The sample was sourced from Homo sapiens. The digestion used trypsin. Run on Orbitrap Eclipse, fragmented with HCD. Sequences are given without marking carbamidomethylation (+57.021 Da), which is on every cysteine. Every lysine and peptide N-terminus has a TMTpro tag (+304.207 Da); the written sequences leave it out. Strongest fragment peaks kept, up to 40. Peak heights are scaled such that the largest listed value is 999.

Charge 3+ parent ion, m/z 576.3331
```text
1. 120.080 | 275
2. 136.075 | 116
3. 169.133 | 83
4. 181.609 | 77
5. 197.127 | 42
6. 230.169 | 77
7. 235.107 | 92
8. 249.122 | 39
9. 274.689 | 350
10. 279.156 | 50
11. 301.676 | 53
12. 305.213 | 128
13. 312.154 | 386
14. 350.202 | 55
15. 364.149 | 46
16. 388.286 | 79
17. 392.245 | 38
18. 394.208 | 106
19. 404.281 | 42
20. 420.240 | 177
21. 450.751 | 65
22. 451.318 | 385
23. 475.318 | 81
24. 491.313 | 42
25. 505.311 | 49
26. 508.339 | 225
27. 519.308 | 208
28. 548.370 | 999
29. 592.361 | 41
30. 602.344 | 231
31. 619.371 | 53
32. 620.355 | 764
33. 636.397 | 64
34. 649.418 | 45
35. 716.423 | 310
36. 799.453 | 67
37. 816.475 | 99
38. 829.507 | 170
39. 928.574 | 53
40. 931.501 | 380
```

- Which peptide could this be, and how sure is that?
  #1 DVTPVDFTPK	very strong

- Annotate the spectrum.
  {"y(1)": 451.318, "y(2)": 548.370, "y(2)^2": 274.689, "y(3)": 649.418, "b(1)": 420.240, "b(2)": 519.308, "b(3)": 620.355, "b(5)": 816.475, "b(6)": 931.501, "b(3)-18": 602.344, "a(1)": 392.245, "a(2)": 491.313, "a(3)": 592.361, "internal-PV-28": 169.133, "internal-PV": 197.127, "internal-FT": 249.122, "internal-PVD": 312.154, "internal-DFT": 364.149, "Imm-F": 120.080, "intact tag": 305.213}